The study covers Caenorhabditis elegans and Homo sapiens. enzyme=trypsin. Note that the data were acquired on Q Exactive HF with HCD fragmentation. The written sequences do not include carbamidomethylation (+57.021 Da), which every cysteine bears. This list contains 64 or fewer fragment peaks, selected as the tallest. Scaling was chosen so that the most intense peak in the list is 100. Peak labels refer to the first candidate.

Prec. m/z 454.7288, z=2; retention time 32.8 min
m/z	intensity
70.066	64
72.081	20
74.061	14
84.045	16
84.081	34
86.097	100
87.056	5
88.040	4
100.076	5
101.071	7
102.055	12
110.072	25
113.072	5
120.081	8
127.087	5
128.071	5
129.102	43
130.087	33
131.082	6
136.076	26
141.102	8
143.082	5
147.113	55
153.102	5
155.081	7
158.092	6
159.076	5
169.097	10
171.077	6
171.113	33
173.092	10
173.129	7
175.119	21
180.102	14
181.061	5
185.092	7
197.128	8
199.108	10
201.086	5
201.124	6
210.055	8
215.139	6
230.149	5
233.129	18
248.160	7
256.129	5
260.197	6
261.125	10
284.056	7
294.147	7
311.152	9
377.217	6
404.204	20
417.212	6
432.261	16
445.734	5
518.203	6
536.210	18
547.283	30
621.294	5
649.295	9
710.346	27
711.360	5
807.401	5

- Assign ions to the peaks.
  70.066 is P immonium, 171.113 is a2, 547.283 is y5, 710.346 is y6, 136.076 is Y immonium, 175.119 is y1, 72.081 is V immonium, 404.204 is y7^2, 432.261 is y4, 74.061 is a1, 199.108 is b2, 158.092 is y1-17, 807.401 is y7, 88.040 is D immonium

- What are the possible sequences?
  TPYDSVAR - 99%

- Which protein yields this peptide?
  Uncharacterized protein F23B12.7 (F23B12.7, Q19753, Caenorhabditis elegans), residues 629 to 636.